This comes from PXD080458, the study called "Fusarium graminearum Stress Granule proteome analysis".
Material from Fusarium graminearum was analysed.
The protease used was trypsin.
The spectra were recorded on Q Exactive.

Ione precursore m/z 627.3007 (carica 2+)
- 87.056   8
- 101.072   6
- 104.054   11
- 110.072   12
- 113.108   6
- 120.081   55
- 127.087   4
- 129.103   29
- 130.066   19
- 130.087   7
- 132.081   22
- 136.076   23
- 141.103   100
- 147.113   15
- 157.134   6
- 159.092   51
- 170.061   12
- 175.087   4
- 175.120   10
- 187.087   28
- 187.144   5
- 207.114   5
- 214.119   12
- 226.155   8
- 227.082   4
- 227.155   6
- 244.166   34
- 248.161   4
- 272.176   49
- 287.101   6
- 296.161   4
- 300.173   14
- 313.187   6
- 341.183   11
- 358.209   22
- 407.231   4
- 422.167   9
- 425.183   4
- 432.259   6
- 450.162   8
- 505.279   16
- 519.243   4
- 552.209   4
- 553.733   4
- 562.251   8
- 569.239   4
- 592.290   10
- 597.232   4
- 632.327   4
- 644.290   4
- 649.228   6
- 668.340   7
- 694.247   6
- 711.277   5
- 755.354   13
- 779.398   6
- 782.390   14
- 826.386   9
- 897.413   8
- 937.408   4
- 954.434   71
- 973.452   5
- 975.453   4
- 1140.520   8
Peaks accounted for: {"87.056": "imm(N)", "120.081": "imm(F)", "129.103": "y1-H2O", "130.087": "y1-NH3", "136.076": "imm(Y)", "147.113": "y1", "159.092": "imm(W)", "226.155": "y2-H2O", "244.166": "y2", "272.176": "a2", "287.101": "internal-GDN", "300.173": "b2", "341.183": "y3-NH3", "358.209": "y3", "425.183": "internal-NYF", "450.162": "internal-GDNY", "505.279": "y4", "562.251": "y9-NH3++", "569.239": "b5-NH3", "668.340": "y5", "782.390": "y6", "897.413": "y7", "937.408": "y8-NH3", "954.434": "y8", "1140.520": "y9"}
Leading candidate: LWGDNYFNPK (confidence 0.99)
Modified residues: none
Monoisotopic mass: 1252.5877 Da
Mass error: -0.7 ppm
Bond coverage: 9 of 9
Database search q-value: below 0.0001
Protein: Elongation factor 2 (FUG_LOCUS187912, A0A2H3G3C5)
Protein positions: 246-255
Taxon: Gibberella zeae
Precursor neutral mass: 1252.587 Da
Apparently also in the isolation window: VNVDTDMQFAYC[Carbamidomethyl]SGIR (3+, m/z 625.95): y1 175.120, b2 214.119, b3 313.187, y4 432.259, y5 592.290, b6 644.290, y6 755.354, y7 826.386